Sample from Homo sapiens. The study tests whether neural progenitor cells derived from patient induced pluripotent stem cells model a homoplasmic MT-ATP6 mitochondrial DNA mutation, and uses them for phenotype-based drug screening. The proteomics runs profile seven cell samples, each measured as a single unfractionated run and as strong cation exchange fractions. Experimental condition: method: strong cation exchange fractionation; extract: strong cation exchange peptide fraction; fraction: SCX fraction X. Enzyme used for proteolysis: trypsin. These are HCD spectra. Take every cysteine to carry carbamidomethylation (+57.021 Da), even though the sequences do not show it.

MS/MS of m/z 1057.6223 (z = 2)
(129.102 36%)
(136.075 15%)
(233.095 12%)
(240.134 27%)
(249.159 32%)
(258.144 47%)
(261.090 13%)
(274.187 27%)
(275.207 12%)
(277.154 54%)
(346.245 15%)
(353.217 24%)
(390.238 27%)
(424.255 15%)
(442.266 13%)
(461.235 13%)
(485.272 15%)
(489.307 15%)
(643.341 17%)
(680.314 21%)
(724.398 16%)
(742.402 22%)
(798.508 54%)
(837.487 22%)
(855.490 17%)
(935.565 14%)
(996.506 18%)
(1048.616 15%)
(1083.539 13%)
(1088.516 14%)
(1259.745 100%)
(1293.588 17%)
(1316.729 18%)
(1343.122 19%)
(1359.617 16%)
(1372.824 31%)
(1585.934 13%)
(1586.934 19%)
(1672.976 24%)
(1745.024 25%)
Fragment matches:
275.207 y2 +KK
346.245 y3 +A
798.508 y7
935.565 y8 +H
1259.745 y11 +PNI
1372.824 y12 +L
1585.934 y15 +GGV
1672.976 y16 +S
258.144 b3 +GVT
442.266 b5 +IA
643.341 b8 +SGG
742.402 b9 +V
855.490 b10 +L
1316.729 b14
240.134 b3-H2O
353.217 b4-H2O
424.255 b5-H2O
724.398 b9-H2O
837.487 b10-H2O
129.102 a2
1048.616 precursor-H2O++
1586.934 y15 iso1
Interpretation: GVTIASGGVLPNIHPELLAKK
Est. probability: 0.99
Modified residues: none; Precursor mass error: +1.9 ppm; Intensity explained: 61%; Cleavages seen: 10 of 20; Protein match: Core histone macro-H2A.1 (MACROH2A1, O75367); Residues whose order the peaks leave open: G1-T3, I4-A5, P11-I13, P15-L18